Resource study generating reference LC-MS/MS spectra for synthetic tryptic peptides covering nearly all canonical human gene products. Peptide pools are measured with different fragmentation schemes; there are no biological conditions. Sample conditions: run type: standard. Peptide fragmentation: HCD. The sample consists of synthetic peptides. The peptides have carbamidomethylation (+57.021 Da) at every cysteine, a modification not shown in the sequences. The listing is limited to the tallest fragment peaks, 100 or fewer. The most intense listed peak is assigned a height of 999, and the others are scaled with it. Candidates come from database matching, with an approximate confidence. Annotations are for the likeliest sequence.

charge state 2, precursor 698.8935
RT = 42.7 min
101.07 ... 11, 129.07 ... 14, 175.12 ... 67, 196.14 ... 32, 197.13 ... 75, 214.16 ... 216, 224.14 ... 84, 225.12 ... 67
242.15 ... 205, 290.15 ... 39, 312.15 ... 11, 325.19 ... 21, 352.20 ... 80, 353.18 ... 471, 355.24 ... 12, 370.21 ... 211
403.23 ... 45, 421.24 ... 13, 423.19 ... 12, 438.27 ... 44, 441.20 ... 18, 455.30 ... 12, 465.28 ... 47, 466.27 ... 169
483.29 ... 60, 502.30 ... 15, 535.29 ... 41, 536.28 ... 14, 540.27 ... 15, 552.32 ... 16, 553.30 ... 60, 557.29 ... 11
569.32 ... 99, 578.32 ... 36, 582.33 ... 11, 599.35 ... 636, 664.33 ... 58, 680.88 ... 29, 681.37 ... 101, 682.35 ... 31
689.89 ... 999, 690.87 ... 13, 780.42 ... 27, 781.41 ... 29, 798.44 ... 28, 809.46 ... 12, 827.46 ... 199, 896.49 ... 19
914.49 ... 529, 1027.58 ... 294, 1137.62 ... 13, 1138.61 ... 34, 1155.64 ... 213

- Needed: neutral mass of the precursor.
  1395.772 Da, which is the difference m/z − 1.00728 multiplied by 2.

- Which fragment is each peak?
  y1 at 175.12, y2 at 290.15, y3 at 403.23, y4 at 502.30, y5 at 599.35, y7 at 827.46, y8 at 914.49, y9 at 1027.58, y10 at 1155.64, y10^2 at 578.32, b2 at 242.15, b3 at 370.21, b4 at 483.29, b7 at 798.44, y5-NH3 at 582.33, y7-H2O at 809.46, y8-H2O at 896.49, y10-H2O at 1137.62, y10-NH3 at 1138.61, y10-H2O^2 at 569.32, b2-H2O at 224.14, b2-NH3 at 225.12, b3-H2O at 352.20, b3-NH3 at 353.18, b4-H2O at 465.28, b4-NH3 at 466.27, b5-H2O at 552.32, b5-NH3 at 553.30, b6-NH3 at 682.35, b7-H2O at 780.42, b7-NH3 at 781.41, a1 at 101.07, a2 at 214.16, a4 at 455.30, parent-H2O^2 at 689.89, VP internal at 197.13, LQL internal at 355.24

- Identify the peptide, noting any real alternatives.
  QLQLSEVPVLDR
Estimated confidence: almost certain, 99%

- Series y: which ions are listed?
  y1, y2, y3, y4, y5, y7, y8, y9 and y10.

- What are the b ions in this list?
  b2, b3, b4 and b7.

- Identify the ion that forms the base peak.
  Identity of m/z 689.89: parent-H2O^2 - the whole peptide after loss of water.